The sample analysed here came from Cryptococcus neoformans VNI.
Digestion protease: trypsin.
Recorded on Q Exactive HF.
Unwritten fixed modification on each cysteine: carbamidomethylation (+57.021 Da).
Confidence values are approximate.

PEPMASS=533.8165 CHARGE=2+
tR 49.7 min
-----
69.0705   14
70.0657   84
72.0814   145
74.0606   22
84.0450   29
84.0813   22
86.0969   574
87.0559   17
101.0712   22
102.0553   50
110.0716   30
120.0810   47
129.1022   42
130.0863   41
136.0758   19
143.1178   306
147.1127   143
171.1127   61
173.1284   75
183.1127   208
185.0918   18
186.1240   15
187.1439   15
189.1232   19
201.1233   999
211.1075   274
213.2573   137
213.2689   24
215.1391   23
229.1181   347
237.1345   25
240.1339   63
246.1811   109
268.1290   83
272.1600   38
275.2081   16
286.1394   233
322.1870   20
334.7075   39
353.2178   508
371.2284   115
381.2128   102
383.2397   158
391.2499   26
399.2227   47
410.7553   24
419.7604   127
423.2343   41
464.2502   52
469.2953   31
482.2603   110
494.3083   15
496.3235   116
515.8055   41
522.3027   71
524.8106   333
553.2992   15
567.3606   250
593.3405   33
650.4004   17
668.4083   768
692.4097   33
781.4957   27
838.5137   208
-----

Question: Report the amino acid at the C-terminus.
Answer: Lysine, i.e. K.

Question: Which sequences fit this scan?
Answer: EVGITALHVK 99%

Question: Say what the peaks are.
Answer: 72.0814 imm(V); 74.0606 imm(T); 84.0450 imm(E-H2O); 84.0813 imm(K-NH3); 86.0969 imm(L/I); 102.0553 a1; 110.0716 imm(H); 129.1022 y1-H2O; 130.0863 y1-NH3; 143.1178 int(GI-CO); 147.1127 y1; 171.1127 int(GI); 187.1439 int(IT-CO); 201.1233 a2; 211.1075 b2-H2O; 215.1391 int(IT); 229.1181 b2; 237.1345 int(HV); 246.1811 y2; 268.1290 b3-H2O; 272.1600 int(GIT); 286.1394 b3; 322.1870 int(ALH); 334.7075 y6^2; 371.2284 a4; 381.2128 b4-H2O; 383.2397 y3; 391.2499 y7^2; 399.2227 b4; 410.7553 y8-H2O^2; 419.7604 y8^2; 423.2343 int(TALH); 469.2953 y9^2; 482.2603 b5-H2O; 496.3235 y4; 524.8106 precursor-H2O^2; 553.2992 b6-H2O; 567.3606 y5; 650.4004 y6-H2O; 668.4083 y6; 781.4957 y7; 838.5137 y8

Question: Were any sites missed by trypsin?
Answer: No, none.

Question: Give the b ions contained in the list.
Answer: b2, b3 and b4.

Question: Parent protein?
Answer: Small subunit ribosomal protein S14 (CNAG_05904, J9VUD6), residues 86 to 95.